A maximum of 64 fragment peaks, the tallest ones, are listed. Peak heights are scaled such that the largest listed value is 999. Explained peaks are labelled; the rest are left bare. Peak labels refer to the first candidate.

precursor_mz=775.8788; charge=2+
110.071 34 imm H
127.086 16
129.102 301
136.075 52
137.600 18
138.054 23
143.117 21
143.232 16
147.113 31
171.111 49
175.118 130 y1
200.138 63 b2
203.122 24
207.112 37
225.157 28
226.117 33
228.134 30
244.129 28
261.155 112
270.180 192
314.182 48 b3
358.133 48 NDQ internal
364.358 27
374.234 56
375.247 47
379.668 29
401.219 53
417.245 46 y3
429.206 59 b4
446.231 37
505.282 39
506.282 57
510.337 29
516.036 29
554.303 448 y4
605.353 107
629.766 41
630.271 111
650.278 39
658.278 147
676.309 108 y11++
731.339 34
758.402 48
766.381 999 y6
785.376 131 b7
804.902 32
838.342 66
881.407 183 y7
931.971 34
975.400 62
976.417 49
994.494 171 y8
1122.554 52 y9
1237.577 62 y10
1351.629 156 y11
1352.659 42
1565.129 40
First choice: AKNDQIDPDHLER
Confidence: confident, 99%
Runners-up: none
Chemical formula: C64H103N21O24
Precursor mass error: -3.5 ppm
Intensity explained: 55%
Bond coverage: 9 of 12
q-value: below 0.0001
Protein: Uncharacterized protein (MEDL_5060, A0A8S3Q620)
Observed mass: 1549.743 Da

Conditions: Sample source (organism): Mytilus edulis. Experimental condition: material: digestive gland mitochondria; extract: phosphoprotein enrichment; treatment: hypoxia-reoxygenation (10 min anoxia, 15 min reoxygenation). The proteins were cleaved with trypsin. Acquired on Q Exactive.